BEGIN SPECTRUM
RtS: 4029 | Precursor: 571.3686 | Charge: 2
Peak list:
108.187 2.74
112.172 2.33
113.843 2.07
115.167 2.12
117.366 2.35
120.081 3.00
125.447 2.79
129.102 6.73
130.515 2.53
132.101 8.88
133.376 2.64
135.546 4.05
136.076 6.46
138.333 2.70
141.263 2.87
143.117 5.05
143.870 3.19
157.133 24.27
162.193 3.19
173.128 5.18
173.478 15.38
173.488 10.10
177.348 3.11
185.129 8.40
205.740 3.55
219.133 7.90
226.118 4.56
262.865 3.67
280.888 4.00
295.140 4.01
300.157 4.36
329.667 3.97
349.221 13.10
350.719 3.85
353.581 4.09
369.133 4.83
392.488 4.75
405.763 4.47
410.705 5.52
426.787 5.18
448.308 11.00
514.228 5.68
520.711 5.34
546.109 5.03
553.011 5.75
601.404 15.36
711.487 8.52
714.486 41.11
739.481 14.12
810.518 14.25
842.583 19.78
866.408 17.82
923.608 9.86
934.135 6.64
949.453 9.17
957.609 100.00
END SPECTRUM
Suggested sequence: ALDKIRLISL - very strong, 99%
Explained intensity: 54%
Bond coverage: 8 of 9
Order not shown by the fragments: A1-L2
Assigned peaks: 132.101 y1, 157.133 a2, 185.129 b2, 219.133 y2, 300.157 b3, 349.221 b6²⁺, 405.763 b7²⁺, 601.404 y5, 714.486 y6, 810.518 b7, 842.583 y7, 923.608 b8, 957.609 y8

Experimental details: Taxonomy: Homo sapiens. Conditions of this sample: run type: fraction series; strain: SK-N-MC expressing HLA-A*02:01; material: cells; health: Ewing sarcoma; treatment: untreated; extract: HLA class I peptides (bb7.2 immunoprecipitation); fraction: 9. Digestion protocol: none (no protease). For these measurements the instrument was Orbitrap Fusion.